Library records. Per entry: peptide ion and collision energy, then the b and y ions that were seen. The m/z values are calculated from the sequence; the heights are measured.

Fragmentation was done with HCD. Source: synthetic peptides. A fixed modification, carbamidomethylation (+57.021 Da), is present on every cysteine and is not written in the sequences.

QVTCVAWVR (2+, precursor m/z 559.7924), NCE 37
'175.119': 40 [y1]
'228.134': 10 [b2]
'266.156': 2 [y4++]
'274.187': 14 [y2]
'329.182': 5 [b3]
'395.705': 2 [y6++]
'460.267': 23 [y3]
'531.304': 69 [y4]
'588.281': 1 [b5]
'630.372': 47 [y5]
'790.403': 40 [y6]
'891.451': 100 [y7]
'990.519': 8 [y8]

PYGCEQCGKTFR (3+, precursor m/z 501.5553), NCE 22
'175.119': 1 [y1]
'261.123': 13 [b2]
'304.679': 1 [y5++]
'318.145': 1 [b3]
'322.187': 1 [y2]
'384.695': 2 [y6++]
'423.235': 3 [y3]
'448.724': 4 [y7++]
'478.175': 1 [b4]
'513.245': 3 [y8++]
'551.330': 1 [y4]
'593.261': 5 [y9++]
'607.218': 3 [b5]
'608.352': 3 [y5]
'621.771': 100 [y10++]
'703.303': 57 [y11++]
'735.277': 1 [b6]
'768.382': 3 [y6]
'895.307': 1 [b7]
'896.441': 1 [y7]
'952.329': 1 [b8]
'1025.483': 1 [y8]

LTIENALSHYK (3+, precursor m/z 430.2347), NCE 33
'147.113': 15 [y1]
'215.139': 100 [b2]
'267.637': 2 [y4++]
'310.176': 35 [y2]
'324.179': 5 [y5++]
'359.698': 2 [y6++]
'416.719': 6 [y7++]
'447.235': 34 [y3]
'457.266': 3 [b4]
'481.241': 11 [y8++]
'534.267': 75 [y4]
'537.783': 10 [y9++]
'571.309': 6 [b5]
'588.306': 6 [y10++]
'642.346': 4 [b6]
'647.351': 40 [y5]
'718.388': 32 [y6]
'832.431': 60 [y7]
'961.474': 77 [y8]

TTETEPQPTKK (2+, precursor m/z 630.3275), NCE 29
'147.113': 8 [y1]
'203.103': 40 [b2]
'473.308': 40 [y4]
'529.280': 31 [y9++]
'579.804': 15 [y10++]
'698.420': 100 [y6]
'928.510': 41 [y8]
'1057.552': 47 [y9]

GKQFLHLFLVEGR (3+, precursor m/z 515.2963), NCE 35
'175.119': 24 [y1]
'181.095': 3 [y3++]
'186.124': 51 [b2]
'232.140': 44 [y2]
'314.182': 12 [b3]
'356.200': 41 [b6++]
'361.183': 25 [y3]
'412.742': 14 [b7++]
'460.251': 61 [y4]
'461.251': 17 [b4]
'485.777': 37 [y8++]
'486.277': 31 [b8++]
'542.319': 9 [y9++]
'542.819': 6 [b9++]
'573.336': 77 [y5]
'574.335': 35 [b5]
'615.853': 13 [y10++]
'679.883': 14 [y11++]
'711.394': 26 [b6]
'720.404': 100 [y6]
'824.478': 8 [b7]
'833.488': 52 [y7]
'970.547': 19 [y8]
'971.546': 11 [b8]
'1083.631': 7 [y9]
'1084.630': 4 [b9]

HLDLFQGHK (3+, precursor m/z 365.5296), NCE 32
'147.113': 16 [y1]
'251.150': 45 [b2]
'284.172': 20 [y2]
'308.664': 2 [y5++]
'341.193': 24 [y3]
'366.177': 100 [b3]
'469.252': 15 [y4]
'479.261': 70 [b4]
'616.320': 11 [y5]
'626.330': 7 [b5]
'844.431': 1 [y7]

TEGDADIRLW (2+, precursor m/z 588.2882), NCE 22
'205.097': 8 [y1]
'231.098': 59 [b2]
'288.119': 6 [b3]
'318.181': 5 [y2]
'387.219': 1 [y6++]
'403.146': 9 [b4]
'429.701': 1 [b8++]
'473.243': 2 [y8++]
'474.183': 4 [b5]
'474.282': 11 [y3]
'486.243': 4 [b9++]
'537.764': 5 [y9++]
'587.366': 16 [y4]
'589.210': 6 [b6]
'702.393': 15 [y5]
'773.430': 17 [y6]
'858.395': 4 [b8]
'888.457': 8 [y7]
'945.479': 100 [y8]
'971.479': 8 [b9]
'1074.521': 3 [y9]

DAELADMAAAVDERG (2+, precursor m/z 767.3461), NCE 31
'187.071': 46 [b2]
'232.140': 8 [y2]
'316.114': 100 [b3]
'361.183': 60 [y3]
'429.198': 31 [b4]
'476.210': 32 [y4]
'500.235': 14 [b5]
'575.278': 18 [y5]
'615.262': 11 [b6]
'646.315': 39 [y6]
'717.353': 56 [y7]
'746.303': 5 [b7]
'788.390': 59 [y8]
'817.340': 9 [b8]
'919.430': 49 [y9]
'1034.457': 86 [y10]
'1105.494': 77 [y11]
'1218.578': 19 [y12]

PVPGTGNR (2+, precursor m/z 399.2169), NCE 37
'175.119': 67 [y1]
'197.128': 17 [b2]
'301.156': 9 [y6++]
'346.183': 4 [y3]
'447.231': 14 [y4]
'504.252': 50 [y5]
'601.305': 100 [y6]
'700.374': 5 [y7]

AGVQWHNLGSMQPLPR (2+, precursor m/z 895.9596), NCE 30
'175.119': 5 [y1]
'228.134': 10 [b3]
'272.172': 26 [y2]
'356.193': 10 [b4]
'482.309': 43 [y4]
'542.272': 8 [b5]
'610.367': 9 [y5]
'625.327': 36 [y11++]
'679.331': 39 [b6]
'718.367': 42 [y12++]
'793.374': 10 [b7]
'828.440': 11 [y7]
'860.441': 10 [y15++]
'885.461': 77 [y8]
'906.458': 27 [b8]
'998.545': 46 [y9]
'1112.588': 100 [y10]
'1249.647': 90 [y11]
'1309.611': 12 [b12]
'1435.726': 33 [y12]

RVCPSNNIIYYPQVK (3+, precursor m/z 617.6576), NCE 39
'147.113': 48 [y1]
'246.181': 18 [y2]
'256.177': 6 [b2]
'257.134': 4 [b4++]
'300.650': 4 [b5++]
'374.240': 10 [y3]
'414.693': 13 [b7++]
'416.207': 53 [b3]
'471.293': 100 [y4]
'600.292': 16 [b5]
'634.356': 18 [y5]
'714.335': 31 [b6]
'797.419': 15 [y6]
'828.378': 90 [b7]
'910.503': 16 [y7]
'941.462': 15 [b8]
'1054.546': 5 [b9]